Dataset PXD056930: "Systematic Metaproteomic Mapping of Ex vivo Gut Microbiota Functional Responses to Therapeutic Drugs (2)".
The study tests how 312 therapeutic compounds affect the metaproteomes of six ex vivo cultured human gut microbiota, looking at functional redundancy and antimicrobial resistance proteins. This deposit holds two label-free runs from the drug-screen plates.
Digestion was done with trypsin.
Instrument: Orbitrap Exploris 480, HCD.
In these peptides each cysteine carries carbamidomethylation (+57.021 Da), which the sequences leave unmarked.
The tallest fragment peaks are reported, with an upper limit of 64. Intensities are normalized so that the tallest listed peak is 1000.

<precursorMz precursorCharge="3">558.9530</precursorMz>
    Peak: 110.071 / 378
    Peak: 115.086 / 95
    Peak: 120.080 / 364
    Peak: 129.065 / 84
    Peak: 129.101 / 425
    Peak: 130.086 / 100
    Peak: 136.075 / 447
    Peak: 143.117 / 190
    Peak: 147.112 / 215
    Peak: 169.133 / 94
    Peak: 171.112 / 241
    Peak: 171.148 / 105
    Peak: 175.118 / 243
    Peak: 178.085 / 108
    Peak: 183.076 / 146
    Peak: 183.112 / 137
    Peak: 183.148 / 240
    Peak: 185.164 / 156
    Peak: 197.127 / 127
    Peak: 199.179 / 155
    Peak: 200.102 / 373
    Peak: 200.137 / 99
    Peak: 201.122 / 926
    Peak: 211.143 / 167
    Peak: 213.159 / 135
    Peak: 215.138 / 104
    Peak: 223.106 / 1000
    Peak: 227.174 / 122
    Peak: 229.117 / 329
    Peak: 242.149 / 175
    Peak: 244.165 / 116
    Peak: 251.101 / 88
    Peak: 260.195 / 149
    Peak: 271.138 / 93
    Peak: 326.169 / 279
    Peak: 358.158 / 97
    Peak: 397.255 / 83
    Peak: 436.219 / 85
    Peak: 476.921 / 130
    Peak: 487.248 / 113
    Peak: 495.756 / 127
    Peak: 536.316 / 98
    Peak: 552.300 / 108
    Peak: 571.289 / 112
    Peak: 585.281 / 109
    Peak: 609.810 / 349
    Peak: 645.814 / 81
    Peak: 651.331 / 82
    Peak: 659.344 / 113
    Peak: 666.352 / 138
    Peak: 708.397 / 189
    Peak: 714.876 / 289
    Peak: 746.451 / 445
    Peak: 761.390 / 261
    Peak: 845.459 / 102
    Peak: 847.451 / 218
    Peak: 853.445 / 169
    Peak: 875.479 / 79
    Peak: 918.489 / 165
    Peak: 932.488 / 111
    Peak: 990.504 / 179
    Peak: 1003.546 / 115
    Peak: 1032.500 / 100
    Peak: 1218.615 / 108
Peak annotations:
y1+: 175.118
y4+: 536.316
y6+: 708.397
y7+: 845.459
y8+: 932.488
y12+: 1218.615
y12++: 609.810
y13++: 659.344
b2+: 229.117
b3+: 358.158
b6+: 585.281
a2+: 201.122
imm(H): 110.071
imm(F): 120.080
Rank 1: DLEVGAGTSHTATFLR
Estimated probability: 99%
Modified residues: none
Calculated mass: 1673.8373 Da
Mass error: -0.1 ppm
Cleavages seen: 9 of 15
Measured neutral mass: 1673.837 Da
Cleavage: one end was not made by the enzyme